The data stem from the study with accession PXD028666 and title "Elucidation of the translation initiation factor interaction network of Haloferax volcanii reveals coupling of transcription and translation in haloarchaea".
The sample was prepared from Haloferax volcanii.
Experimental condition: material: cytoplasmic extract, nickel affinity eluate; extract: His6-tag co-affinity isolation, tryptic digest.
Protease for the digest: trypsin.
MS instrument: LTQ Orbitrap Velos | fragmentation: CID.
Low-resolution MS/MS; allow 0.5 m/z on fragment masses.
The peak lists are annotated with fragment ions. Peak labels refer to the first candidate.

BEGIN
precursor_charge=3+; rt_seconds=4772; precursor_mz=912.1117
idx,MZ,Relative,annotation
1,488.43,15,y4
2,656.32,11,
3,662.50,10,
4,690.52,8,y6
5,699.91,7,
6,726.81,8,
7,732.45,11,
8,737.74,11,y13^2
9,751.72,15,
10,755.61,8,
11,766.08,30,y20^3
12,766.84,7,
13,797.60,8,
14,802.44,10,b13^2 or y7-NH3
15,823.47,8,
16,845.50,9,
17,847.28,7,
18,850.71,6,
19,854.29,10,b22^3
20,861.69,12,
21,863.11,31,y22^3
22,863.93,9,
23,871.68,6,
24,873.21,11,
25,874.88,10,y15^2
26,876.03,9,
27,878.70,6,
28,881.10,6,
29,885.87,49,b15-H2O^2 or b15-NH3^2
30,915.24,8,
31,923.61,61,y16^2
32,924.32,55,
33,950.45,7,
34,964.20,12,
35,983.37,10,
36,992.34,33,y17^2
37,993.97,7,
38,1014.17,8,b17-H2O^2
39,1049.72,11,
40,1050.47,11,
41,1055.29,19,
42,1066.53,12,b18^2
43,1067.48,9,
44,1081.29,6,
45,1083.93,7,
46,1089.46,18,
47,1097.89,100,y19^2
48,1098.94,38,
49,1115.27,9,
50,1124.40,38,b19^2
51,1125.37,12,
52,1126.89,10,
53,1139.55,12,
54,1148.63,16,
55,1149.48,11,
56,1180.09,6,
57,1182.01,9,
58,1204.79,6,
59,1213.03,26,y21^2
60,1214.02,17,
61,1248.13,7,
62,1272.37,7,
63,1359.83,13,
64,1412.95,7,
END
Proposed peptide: FYETPNHPFQGERIAQESDLLSR
ID confidence: 99%
Mods: none | Molecular formula: C121H180N34O39 | Mass error: -0.5 ppm | Share of listed intensity explained: 46% | Cleavages seen: 12 of 22 | Protein match: Small ribosomal subunit protein uS4 (rps4, A0A558G966) | Protein's organism: Haloferax volcanii